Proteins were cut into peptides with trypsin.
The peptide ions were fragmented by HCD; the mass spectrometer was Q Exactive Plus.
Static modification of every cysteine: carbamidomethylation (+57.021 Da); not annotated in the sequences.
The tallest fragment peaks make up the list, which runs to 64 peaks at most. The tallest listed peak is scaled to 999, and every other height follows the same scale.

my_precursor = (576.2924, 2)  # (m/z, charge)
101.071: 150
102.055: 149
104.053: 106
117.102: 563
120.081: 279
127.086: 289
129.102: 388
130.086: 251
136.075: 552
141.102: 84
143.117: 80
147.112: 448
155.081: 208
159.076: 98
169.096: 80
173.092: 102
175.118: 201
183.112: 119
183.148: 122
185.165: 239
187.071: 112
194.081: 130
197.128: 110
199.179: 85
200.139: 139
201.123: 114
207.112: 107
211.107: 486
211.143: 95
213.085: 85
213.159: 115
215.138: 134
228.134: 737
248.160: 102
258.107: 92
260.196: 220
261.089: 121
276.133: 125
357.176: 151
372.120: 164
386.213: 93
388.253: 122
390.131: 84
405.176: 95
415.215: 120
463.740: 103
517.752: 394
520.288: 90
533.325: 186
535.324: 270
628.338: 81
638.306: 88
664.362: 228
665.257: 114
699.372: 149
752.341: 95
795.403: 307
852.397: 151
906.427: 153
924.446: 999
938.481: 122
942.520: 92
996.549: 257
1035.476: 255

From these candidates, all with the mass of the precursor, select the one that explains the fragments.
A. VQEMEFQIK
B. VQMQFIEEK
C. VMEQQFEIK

A, which is VQEMEFQIK. b and y ions that find a matching peak: 9 for A, 3 for B and 3 for C.

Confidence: 0.99
Ions assigned: 147.112 = y(1)+, 260.196 = y(2)+, 388.253 = y(3)+, 535.324 = y(4)+, 664.362 = y(5)+, 795.403 = y(6)+, 924.446 = y(7)+, 228.134 = b(2)+, 357.176 = b(3)+, 129.102 = y(1)-H2O+, 130.086 = y(1)-NH3+, 906.427 = y(7)-H2O+, 1035.476 = y(8)-NH3+, 517.752 = y(8)-H2O++, 211.107 = b(2)-NH3+, 200.139 = a(2)+, 258.107 = internal QE, 261.089 = internal EM, 276.133 = internal FQ, 372.120 = internal EME-H2O, 390.131 = internal EME, 405.176 = internal EFQ, 101.071 = Imm-Q, 102.055 = Imm-E, 104.053 = Imm-M, 120.081 = Imm-F